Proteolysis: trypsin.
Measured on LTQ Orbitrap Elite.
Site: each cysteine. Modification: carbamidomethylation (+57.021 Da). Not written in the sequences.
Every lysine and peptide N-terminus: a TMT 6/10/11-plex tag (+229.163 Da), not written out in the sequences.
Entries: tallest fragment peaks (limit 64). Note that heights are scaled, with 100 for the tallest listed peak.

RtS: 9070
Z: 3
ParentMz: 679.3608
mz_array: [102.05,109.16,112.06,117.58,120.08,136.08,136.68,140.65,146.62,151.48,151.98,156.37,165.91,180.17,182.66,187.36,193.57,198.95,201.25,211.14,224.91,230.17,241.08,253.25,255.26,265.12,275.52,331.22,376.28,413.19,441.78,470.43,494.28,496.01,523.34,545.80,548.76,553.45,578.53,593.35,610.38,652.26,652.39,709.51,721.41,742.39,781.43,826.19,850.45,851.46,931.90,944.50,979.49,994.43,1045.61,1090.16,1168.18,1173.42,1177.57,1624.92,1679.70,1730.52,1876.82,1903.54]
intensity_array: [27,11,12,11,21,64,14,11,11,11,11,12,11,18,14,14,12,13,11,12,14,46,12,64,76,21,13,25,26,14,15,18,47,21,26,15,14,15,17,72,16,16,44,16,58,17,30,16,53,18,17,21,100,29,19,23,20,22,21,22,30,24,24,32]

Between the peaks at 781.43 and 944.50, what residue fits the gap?
For a gap of 163.07, the match is tyrosine (Y), with residue mass 163.06.

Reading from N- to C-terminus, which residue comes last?
Lysine, i.e. K.

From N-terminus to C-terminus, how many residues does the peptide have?
12 residues long.

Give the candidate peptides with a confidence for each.
TYVQEEIYEEFK (firm)

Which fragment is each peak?
- E immonium, 102.05
- F immonium, 120.08
- Y immonium, 136.08
- whole tag, 230.17
- b1, 331.22
- y1, 376.28
- b2, 494.28
- y2, 523.34
- b3, 593.35
- y3, 652.39
- b4, 721.41
- y4, 781.43
- b5, 850.45
- y5, 944.50
- b6, 979.49